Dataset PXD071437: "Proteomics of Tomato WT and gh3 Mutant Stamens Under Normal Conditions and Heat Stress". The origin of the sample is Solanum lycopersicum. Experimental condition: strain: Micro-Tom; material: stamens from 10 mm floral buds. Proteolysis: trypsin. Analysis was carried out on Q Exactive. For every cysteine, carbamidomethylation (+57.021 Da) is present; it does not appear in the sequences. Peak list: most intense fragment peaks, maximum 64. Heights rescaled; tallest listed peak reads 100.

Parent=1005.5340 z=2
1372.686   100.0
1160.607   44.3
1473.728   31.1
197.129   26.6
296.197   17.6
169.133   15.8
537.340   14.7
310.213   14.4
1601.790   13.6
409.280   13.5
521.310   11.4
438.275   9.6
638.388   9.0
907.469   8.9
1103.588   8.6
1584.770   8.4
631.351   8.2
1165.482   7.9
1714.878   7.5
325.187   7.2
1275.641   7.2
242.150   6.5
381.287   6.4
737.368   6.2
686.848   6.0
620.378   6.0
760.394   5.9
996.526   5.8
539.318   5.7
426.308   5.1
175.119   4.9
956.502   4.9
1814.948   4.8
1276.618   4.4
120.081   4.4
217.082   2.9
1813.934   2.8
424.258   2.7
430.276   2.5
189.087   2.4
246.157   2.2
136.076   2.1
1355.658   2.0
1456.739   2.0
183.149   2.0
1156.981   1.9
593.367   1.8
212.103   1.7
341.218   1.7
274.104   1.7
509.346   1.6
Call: VPVLQTPDGPVFESNAIAR
Estimated confidence: almost certain
Modified residues: none | Formula: C90H144N24O28 | Calculated mass: 2009.0582 Da | Explained intensity: 87% | Cleavages seen: 13 of 18 | Protein: Uncharacterized protein (LOC101248107, A0A3Q7GQM4) | Location: 54-72 | Stretches of unproven order: V1-P2, G9-V11, S14-N15, A16-I17
Fragment annotation:
  175.119 y1
  246.157 y2
  430.276 y4
  631.351 y6
  760.394 y7
  907.469 y8
  1160.607 y11
  1275.641 y12
  1372.686 y13
  686.848 y13++
  1473.728 y14
  737.368 y14++
  1601.790 y15
  1714.878 y16
  1813.934 y17
  197.129 b2
  296.197 b3
  409.280 b4
  537.340 b5
  638.388 b6
  1355.658 y13-NH3
  1584.770 y15-NH3
  620.378 b6-H2O
  169.133 a2
  381.287 a4
  509.346 a5
  996.526 p-H2O++
  189.087 int(ES-CO)
  217.082 int(ES)
  242.150 int(LQ)
  310.213 int(PVL)
  341.218 int(VLQ)
  438.275 int(PVLQ)
  539.318 int(PVLQT)
  120.081 immonium F
  1814.948 y17 13C